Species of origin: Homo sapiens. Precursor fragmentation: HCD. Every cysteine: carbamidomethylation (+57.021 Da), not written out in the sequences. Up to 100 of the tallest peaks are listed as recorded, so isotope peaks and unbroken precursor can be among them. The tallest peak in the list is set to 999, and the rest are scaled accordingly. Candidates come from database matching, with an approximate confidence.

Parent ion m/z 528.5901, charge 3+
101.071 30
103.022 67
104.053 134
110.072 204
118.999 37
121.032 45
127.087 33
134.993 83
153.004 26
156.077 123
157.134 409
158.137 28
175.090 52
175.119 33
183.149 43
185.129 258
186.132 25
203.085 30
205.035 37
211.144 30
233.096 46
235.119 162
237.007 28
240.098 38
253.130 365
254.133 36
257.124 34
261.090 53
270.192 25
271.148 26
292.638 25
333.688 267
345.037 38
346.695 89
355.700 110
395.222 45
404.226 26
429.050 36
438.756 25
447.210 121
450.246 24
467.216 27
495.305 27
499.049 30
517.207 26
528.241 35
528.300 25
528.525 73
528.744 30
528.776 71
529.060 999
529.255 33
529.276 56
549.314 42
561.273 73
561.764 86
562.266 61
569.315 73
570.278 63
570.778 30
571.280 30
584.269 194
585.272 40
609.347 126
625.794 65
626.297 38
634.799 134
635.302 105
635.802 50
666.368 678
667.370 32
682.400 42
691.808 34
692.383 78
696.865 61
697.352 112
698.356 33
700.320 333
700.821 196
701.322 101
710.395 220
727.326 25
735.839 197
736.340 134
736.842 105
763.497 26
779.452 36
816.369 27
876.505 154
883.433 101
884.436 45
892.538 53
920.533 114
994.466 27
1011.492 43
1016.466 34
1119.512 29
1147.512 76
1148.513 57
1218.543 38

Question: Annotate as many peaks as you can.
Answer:
  101.071 immonium Q
  104.053 immonium M
  110.072 immonium H
  156.077 y1
  157.134 a2
  158.137 a2+i
  175.090 int AM-CO
  185.129 b2
  186.132 b2+i
  203.085 int AM
  233.096 int ME-CO
  235.119 y2-H2O
  253.130 y2
  254.133 y2+i
  257.124 int QQ
  261.090 int ME
  292.638 y5²⁺
  447.210 y4
  467.216 y11³⁺
  517.207 int MEQQ
  561.764 y9-NH3²⁺
  562.266 y9-NH3²⁺+i
  570.278 y9²⁺
  570.778 y9²⁺+i
  571.280 y9²⁺+2i
  584.269 y5
  585.272 y5+i
  625.794 y10-H2O²⁺
  626.297 y10-H2O²⁺+i
  634.799 y10²⁺
  635.302 y10²⁺+i
  635.802 y10²⁺+2i
  691.808 y11-NH3²⁺
  697.352 y6
  698.356 y6+i
  700.320 y11²⁺
  700.821 y11²⁺+i
  701.322 y11²⁺+2i
  727.326 y12-NH3²⁺
  735.839 y12²⁺
  736.340 y12²⁺+i
  736.842 y12²⁺+2i
  883.433 y7
  884.436 y7+i
  994.466 y8-NH3
  1011.492 y8

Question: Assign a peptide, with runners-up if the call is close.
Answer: LAMEQQWLHGHPH
Confidence: 0.99
Looks chimeric with: RLPGANTPLPGLSHR [z=3] - y1 175.119, b2 270.192, b5 495.305, y5 569.315, b6 609.347, y6 666.368, b7 710.395, y7 779.452, y8 876.505, b9 920.533